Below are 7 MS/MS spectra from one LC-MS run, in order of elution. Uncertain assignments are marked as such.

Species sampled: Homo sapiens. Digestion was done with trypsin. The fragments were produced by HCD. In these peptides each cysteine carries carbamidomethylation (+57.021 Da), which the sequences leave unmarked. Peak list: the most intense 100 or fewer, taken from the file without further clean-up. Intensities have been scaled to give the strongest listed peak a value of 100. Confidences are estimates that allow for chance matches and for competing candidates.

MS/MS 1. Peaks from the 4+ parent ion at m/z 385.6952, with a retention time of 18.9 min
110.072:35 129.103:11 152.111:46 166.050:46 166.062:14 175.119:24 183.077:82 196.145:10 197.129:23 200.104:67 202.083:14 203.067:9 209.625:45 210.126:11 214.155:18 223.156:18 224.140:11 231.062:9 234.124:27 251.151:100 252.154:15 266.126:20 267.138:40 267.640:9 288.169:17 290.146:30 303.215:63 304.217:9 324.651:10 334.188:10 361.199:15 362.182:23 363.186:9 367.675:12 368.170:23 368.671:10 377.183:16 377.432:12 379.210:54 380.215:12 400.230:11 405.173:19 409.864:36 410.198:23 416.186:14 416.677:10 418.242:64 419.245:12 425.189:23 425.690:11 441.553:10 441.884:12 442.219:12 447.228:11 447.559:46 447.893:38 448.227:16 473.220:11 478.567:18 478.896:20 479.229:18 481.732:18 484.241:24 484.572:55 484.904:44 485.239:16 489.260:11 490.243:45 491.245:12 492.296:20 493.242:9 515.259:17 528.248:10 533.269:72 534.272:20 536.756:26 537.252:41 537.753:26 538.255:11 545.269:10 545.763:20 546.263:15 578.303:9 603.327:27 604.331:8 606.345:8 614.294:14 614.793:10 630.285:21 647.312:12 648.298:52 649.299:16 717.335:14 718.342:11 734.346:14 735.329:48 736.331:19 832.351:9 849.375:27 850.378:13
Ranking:
#1 AQLHQINSN(+0.98)DDRK (95%)
Modifications: deamidation on N9
Share of listed intensity explained: 69%
What each peak is: 110.07 immonium H, 129.10 y1-18, 152.11 y2^2+, 183.08 b2-17, 200.10 b2, 202.08 internal NS, 203.07 internal SN(+0.98), 209.63 y3^2+, 210.13 y3^2+ M+1, 223.16 internal LH-28, 231.06 internal N(+0.98)D, 251.15 internal LH, 252.15 internal LH M+1, 266.13 internal HQ, 267.14 y4^2+, 267.64 y4^2+ M+1, 303.22 y2, 304.22 y2 M+1, 324.65 y5^2+, 368.17 y6^2+, 368.67 y6^2+ M+1, 379.21 internal QLH, 380.22 internal QLH M+1, 400.23 y3-18, 409.86 y10^3+, 410.20 y10^3+ M+1, 416.19 y7-18^2+, 416.68 y7-17^2+, 418.24 y3, 419.25 y3 M+1, 425.19 y7^2+, 425.69 y7^2+ M+1, 447.56 y11^3+, 447.89 y11^3+ M+1, 448.23 y11^3+ M+2, 473.22 y8-17^2+, 481.73 y8^2+, 490.24 y12^3+, 492.30 internal LHQI, 515.26 y4-18, 533.27 y4, 534.27 y4 M+1, 536.76 y9-18^2+, 537.25 y9-17^2+, 537.75 y9-17^2+ M+1, 538.26 y9-17^2+ M+2, 545.76 y9^2+, 546.26 y9^2+ M+1, 578.30 b5, 614.29 y10^2+, 614.79 y10^2+ M+1, 630.29 y5-18, 648.30 y5, 649.30 y5 M+1, 735.33 y6, 736.33 y6 M+1, 832.35 y7-17, 849.38 y7, 850.38 y7 M+1

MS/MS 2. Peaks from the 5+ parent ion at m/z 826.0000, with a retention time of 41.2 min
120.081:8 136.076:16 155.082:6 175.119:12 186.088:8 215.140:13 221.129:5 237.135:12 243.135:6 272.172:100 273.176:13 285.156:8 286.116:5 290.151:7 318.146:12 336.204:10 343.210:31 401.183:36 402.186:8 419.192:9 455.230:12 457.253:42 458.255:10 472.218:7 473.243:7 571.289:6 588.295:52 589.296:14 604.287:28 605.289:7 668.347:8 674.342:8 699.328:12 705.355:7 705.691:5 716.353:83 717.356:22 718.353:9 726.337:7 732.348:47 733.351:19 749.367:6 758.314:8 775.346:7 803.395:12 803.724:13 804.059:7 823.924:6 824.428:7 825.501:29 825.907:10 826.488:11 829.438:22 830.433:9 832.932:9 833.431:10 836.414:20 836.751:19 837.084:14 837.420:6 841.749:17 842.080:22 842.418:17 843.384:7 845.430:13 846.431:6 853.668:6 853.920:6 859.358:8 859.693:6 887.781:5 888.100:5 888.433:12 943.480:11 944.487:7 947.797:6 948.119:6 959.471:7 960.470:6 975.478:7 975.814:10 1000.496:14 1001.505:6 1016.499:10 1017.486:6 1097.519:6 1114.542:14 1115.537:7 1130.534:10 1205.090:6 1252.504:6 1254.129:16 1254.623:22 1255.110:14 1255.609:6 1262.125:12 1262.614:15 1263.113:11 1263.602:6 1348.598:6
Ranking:
#1 VHVNHSPSISTPAHSIPGSHAM(+15.99)YVPGYTANGNIQMNAPR (98%)
Modifications: oxidation on M22
Share of listed intensity explained: 53%
What each peak is: 136.08 immonium Y, 155.08 internal PG, 175.12 y1, 186.09 internal AN, 237.14 b2, 272.17 y2, 273.18 y2 M+1, 285.16 internal GNI, 286.12 internal NGN, 318.15 internal PGY, 336.20 b3, 343.21 y3, 419.19 internal PGYT, 457.25 y4, 458.26 y4 M+1, 571.29 b11-18^2+, 588.30 y5, 589.30 y5 M+1, 674.34 b6, 699.33 y6-17, 705.36 b21^3+, 705.69 b21^3+ M+1, 716.35 y6, 717.36 y6 M+1, 718.35 y6 M+2, 823.92 b16-18^2+, 824.43 b16-18^2+ M+1, 829.44 y7, 832.93 b16^2+, 833.43 b16^2+ M+1, 841.75 b24^3+, 842.08 b24^3+ M+1, 842.42 b24^3+ M+2, 888.10 y25^3+, 888.43 y25^3+ M+1, 943.48 y8, 944.49 y8 M+1, 1000.50 y9, 1001.51 y9 M+1, 1097.52 y10-17, 1114.54 y10, 1115.54 y10 M+1, 1262.13 b24^2+

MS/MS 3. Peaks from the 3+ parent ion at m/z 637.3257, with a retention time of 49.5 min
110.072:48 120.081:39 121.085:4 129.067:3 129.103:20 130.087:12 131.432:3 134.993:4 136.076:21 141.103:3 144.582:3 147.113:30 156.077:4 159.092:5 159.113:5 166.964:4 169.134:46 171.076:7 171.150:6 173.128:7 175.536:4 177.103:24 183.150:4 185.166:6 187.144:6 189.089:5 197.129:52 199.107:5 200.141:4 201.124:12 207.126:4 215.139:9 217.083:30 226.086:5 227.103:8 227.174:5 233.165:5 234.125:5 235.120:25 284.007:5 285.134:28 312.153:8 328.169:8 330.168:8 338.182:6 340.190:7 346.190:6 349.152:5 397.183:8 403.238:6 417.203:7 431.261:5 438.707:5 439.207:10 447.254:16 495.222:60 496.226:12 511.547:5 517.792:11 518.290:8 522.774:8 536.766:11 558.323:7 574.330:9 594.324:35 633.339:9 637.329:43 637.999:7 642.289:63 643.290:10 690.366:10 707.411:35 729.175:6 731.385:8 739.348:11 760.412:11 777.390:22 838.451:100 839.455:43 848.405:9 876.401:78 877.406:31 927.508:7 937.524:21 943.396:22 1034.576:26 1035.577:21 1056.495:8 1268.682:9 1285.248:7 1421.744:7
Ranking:
#1 (+42.01)-DSLHFPHPVMIYANVK (99%)
Modifications: acetylation on the N-terminus
Share of listed intensity explained: 74%
What each peak is: 110.07 immonium H, 120.08 immonium F, 121.09 immonium F M+1, 129.10 y1-18, 130.09 y1-17, 136.08 immonium Y, 147.11 y1, 169.13 internal PV-28, 173.13 internal SL-28, 197.13 internal PV, 201.12 internal SL, 207.13 internal PH-28, 217.08 a2, 235.12 internal PH, 285.13 internal HF, 328.17 internal PVM, 330.17 a3, 338.18 internal SLH, 349.15 internal YAN, 431.26 y4, 438.71 b7^2+, 495.22 b4, 496.23 b4 M+1, 517.79 y9^2+, 518.29 y9^2+ M+1, 536.77 b9^2+, 594.32 y5, 637.33 precursor^3+, 642.29 b5, 643.29 b5 M+1, 707.41 y6, 739.35 b6, 838.45 y7, 839.46 y7 M+1, 848.41 a7, 876.40 b7, 877.41 b7 M+1, 937.52 y8, 1034.58 y9, 1035.58 y9 M+1, 1268.68 y11

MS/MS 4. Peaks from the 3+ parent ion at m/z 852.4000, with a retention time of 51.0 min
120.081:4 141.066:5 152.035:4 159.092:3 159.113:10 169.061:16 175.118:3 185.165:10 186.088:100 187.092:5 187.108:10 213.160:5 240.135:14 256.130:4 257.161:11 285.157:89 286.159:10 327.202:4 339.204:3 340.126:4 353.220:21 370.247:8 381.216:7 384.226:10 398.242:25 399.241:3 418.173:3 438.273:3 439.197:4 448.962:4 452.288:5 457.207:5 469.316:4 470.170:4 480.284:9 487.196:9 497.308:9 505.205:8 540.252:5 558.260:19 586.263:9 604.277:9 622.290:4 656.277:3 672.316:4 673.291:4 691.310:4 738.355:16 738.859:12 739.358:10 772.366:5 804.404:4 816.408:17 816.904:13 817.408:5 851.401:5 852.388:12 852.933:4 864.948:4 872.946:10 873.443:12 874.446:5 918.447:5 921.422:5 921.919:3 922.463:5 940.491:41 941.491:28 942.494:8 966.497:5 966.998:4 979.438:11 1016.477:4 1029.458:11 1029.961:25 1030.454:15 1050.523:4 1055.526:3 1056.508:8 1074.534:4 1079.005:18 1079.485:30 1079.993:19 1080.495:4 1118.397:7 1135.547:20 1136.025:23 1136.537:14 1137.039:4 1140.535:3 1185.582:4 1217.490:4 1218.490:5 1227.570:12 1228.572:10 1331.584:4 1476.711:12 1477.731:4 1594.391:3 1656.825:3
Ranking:
#1 ANVIVTDWYGAHGDDPYTLQYR selected as M+1 (90%)
Modifications: none
Share of listed intensity explained: 51%
What each peak is: 159.09 immonium W, 169.06 b2-17, 175.12 y1, 185.17 internal VI-28, 186.09 b2, 187.09 b2 M+1, 213.16 internal VI, 257.16 a3, 285.16 b3, 286.16 b3 M+1, 327.20 internal NVI, 370.25 a4, 381.22 b4-17, 398.24 b4, 399.24 b4 M+1, 469.32 a5, 480.28 b5-17, 497.31 b5, 921.42 y15^2+, 921.92 y15^2+ M+1, 940.49 y7, 941.49 y7 M+1, 942.49 y7 M+2, 979.44 b18-18^2+, 1029.46 y17^2+, 1029.96 y17^2+ M+1, 1030.45 y17^2+ M+2, 1055.53 y8, 1079.01 y18^2+, 1135.55 y19^2+, 1227.57 y10, 1228.57 y10 M+1

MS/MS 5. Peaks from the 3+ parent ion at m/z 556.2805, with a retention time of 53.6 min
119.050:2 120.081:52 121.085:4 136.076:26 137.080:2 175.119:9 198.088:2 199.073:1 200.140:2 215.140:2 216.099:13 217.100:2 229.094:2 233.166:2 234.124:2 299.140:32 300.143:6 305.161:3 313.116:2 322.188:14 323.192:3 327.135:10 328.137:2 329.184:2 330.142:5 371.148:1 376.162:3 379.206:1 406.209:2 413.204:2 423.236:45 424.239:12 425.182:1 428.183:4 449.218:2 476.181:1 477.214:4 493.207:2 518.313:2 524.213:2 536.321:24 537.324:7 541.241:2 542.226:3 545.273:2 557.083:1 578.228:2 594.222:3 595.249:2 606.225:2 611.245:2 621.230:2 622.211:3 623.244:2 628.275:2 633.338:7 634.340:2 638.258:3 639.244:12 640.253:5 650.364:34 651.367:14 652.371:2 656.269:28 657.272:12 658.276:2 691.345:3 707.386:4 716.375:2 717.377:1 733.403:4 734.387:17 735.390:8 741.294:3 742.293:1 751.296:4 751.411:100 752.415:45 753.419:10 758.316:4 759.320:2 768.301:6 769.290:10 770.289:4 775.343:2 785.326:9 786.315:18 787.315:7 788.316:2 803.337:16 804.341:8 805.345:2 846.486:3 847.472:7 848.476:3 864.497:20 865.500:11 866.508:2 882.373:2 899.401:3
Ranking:
#1 YYTNNFITNLTFR (99%)
Modifications: none
Share of listed intensity explained: 89%
What each peak is: 120.08 immonium F, 121.09 immonium F M+1, 136.08 immonium Y, 137.08 immonium Y M+1, 175.12 y1, 198.09 internal TN-18, 215.14 internal IT, 216.10 internal TN, 217.10 internal TN M+1, 229.09 internal NN, 299.14 a2, 300.14 a2 M+1, 305.16 y2-17, 322.19 y2, 323.19 y2 M+1, 327.14 b2, 328.14 b2 M+1, 329.18 internal ITN, 330.14 internal TNN, 376.16 internal NNF, 406.21 y3-17, 423.24 y3, 424.24 y3 M+1, 428.18 b3, 477.21 internal TNNF, 493.21 internal YTNN, 518.31 y4-18, 524.21 b4-18, 536.32 y4, 537.32 y4 M+1, 542.23 b4, 628.28 a5, 633.34 y5-17, 634.34 y5-17 M+1, 638.26 b5-18, 639.24 b5-17, 640.25 b5-17 M+1, 650.36 y5, 651.37 y5 M+1, 652.37 y5 M+2, 656.27 b5, 657.27 b5 M+1, 658.28 b5 M+2, 733.40 y6-18, 734.39 y6-17, 735.39 y6-17 M+1, 751.41 y6, 752.42 y6 M+1, 753.42 y6 M+2, 775.34 a6, 785.33 b6-18, 786.32 b6-17, 787.32 b6-17 M+1, 788.32 b6-17 M+2, 803.34 b6, 804.34 b6 M+1, 805.35 b6 M+2, 846.49 y7-18, 847.47 y7-17, 848.48 y7-17 M+1, 864.50 y7, 865.50 y7 M+1, 866.51 y7 M+2, 899.40 b7-17

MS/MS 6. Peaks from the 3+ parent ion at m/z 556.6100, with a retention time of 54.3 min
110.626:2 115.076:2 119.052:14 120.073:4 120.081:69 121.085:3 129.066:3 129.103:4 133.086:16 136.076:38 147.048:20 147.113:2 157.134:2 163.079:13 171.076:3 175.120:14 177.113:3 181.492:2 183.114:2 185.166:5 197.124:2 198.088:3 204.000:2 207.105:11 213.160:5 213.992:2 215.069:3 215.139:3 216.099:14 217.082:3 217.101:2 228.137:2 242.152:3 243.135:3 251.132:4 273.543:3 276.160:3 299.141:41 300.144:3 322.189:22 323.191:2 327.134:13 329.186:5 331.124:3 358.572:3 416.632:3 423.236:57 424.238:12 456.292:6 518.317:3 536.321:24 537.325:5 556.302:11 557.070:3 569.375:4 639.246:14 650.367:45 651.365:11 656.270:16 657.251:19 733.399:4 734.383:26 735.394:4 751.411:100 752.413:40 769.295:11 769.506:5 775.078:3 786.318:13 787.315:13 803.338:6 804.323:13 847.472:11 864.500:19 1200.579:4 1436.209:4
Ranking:
#1 YYTNN(+0.98)FITNLTFR (45%)
#2 YYTN(+0.98)NFITNLTFR (30%)
#3 YYTNNFITNLTFR selected as M+1 (25%)
What each peak is under the best match: 120.08 immonium F, 121.09 immonium F M+1, 136.08 immonium Y, 175.12 y1, 198.09 internal TN-18, 215.14 internal IT, 216.10 internal TN, 217.10 internal TN M+1, 228.14 internal NL, 299.14 a2, 300.14 a2 M+1, 322.19 y2, 323.19 y2 M+1, 327.13 b2, 329.19 internal ITN, 331.12 internal TNN(+0.98), 423.24 y3, 424.24 y3 M+1, 518.32 y4-18, 536.32 y4, 537.33 y4 M+1, 639.25 b5-18, 650.37 y5, 651.37 y5 M+1, 657.25 b5, 733.40 y6-18, 734.38 y6-17, 751.41 y6, 752.41 y6 M+1, 786.32 b6-18, 787.32 b6-18 M+1, 804.32 b6, 847.47 y7-17, 864.50 y7

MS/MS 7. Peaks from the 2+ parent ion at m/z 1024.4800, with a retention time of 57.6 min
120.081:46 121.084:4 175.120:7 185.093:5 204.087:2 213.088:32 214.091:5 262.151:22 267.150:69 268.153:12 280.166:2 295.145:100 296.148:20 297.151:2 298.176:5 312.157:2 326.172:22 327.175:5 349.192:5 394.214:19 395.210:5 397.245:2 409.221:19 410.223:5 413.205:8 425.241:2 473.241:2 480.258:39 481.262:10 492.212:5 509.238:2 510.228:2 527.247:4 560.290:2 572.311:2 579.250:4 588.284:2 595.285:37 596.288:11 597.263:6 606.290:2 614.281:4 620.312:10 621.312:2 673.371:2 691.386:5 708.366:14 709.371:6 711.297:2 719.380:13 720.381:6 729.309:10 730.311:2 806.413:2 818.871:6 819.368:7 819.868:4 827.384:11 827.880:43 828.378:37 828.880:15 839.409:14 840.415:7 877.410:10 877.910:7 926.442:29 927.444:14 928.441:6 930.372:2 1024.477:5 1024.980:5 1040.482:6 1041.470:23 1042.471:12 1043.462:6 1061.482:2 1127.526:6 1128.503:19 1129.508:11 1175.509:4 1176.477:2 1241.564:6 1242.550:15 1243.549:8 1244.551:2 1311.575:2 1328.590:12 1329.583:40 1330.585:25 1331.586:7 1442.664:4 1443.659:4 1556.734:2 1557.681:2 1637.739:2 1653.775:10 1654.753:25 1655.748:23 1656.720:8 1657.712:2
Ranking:
#1 FFVPDISNSN(+0.98)SMIDAFSR (90%)
#2 FFVPDISN(+0.98)SNSMIDAFSR (10%)
Too few site-determining ions to place the modification firmly.
Modifications: deamidation on N10
Share of listed intensity explained: 87%
What each peak is under the best match: 120.08 immonium F, 121.08 immonium F M+1, 175.12 y1, 185.09 internal PD-28, 213.09 internal PD, 214.09 internal PD M+1, 262.15 y2, 267.15 a2, 268.15 a2 M+1, 295.15 b2, 296.15 b2 M+1, 297.15 b2 M+2, 312.16 internal VPD, 326.17 internal PDI, 327.18 internal PDI M+1, 394.21 b3, 409.22 y3, 410.22 y3 M+1, 413.21 internal PDIS, 425.24 internal VPDI, 480.26 y4, 481.26 y4 M+1, 527.25 internal PDISN, 588.28 b5-18, 595.29 y5, 596.29 y5 M+1, 606.29 b5, 614.28 internal PDISNS, 691.39 a6, 708.37 y6, 709.37 y6 M+1, 719.38 b6, 720.38 b6 M+1, 806.41 b7, 818.87 y15-18^2+, 819.37 y15-17^2+, 819.87 y15-17^2+ M+1, 827.88 y15^2+, 828.38 y15^2+ M+1, 828.88 y15^2+ M+2, 839.41 y7, 840.42 y7 M+1, 877.41 y16^2+, 877.91 y16^2+ M+1, 926.44 y8, 927.44 y8 M+1, 928.44 y8 M+2, 1024.48 precursor^2+, 1024.98 precursor^2+ M+1, 1041.47 y9, 1042.47 y9 M+1, 1128.50 y10, 1129.51 y10 M+1, 1242.55 y11, 1243.55 y11 M+1, 1244.55 y11 M+2, 1311.58 y12-18, 1329.58 y12, 1330.59 y12 M+1, 1331.59 y12 M+2, 1442.66 y13, 1443.66 y13 M+1, 1557.68 y14, 1654.75 y15, 1655.75 y15 M+1